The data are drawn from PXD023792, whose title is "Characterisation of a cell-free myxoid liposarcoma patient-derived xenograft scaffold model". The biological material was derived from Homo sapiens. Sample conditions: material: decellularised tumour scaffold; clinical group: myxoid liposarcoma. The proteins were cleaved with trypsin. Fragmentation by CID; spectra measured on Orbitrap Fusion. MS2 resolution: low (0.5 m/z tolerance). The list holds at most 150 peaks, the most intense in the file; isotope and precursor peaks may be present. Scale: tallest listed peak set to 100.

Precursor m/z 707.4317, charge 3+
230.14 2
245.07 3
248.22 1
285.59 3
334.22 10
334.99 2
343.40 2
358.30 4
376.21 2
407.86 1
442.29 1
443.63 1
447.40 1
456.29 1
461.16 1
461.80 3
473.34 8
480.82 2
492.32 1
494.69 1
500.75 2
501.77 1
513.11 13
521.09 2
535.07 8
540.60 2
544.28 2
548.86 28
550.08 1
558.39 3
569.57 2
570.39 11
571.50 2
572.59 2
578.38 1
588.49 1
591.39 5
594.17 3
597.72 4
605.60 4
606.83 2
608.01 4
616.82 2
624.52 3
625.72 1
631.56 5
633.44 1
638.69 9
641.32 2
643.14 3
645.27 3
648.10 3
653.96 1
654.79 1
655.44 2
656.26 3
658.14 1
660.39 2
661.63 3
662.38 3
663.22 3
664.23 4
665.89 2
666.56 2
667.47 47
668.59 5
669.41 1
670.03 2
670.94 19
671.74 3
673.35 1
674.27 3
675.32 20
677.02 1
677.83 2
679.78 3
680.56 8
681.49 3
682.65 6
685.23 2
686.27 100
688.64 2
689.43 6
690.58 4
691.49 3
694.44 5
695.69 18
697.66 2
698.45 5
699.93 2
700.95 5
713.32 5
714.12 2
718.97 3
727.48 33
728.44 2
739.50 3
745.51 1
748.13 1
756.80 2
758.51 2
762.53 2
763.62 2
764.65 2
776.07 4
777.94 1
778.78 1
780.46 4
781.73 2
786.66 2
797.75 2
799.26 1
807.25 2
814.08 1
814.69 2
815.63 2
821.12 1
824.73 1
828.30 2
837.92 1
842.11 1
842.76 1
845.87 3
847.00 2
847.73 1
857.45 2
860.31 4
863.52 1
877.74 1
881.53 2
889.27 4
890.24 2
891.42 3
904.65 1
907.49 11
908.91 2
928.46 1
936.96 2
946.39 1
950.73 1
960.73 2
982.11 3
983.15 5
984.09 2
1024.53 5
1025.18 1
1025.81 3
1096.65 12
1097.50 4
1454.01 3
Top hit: [+229.1629]-LK[+229.1629]NPNAPM[+15.9949]LPPPK[+229.1629]
Certainty: 99%
Calculated mass: 2119.2796 Da
Precursor mass error: -3.0 ppm
Protein match: U2 snRNP-associated SURP motif-containing protein (U2SURP, O15042)
Protein positions: 391-403
Interpreted peaks: {"376.21": "y1", "473.34": "y2", "570.39": "y3", "667.47": "y4", "334.22": "y4^2+", "780.46": "y5", "1024.53": "y7", "513.11": "y7^2+", "814.69": "b3", "1025.81": "b5", "1096.65": "b6", "670.94": "b8^2+", "1454.01": "b9", "727.48": "b9^2+", "776.07": "b10^2+", "358.30": "y1-H2O", "571.50": "y3 M+1", "668.59": "y4 M+1", "1097.50": "b6 M+1"}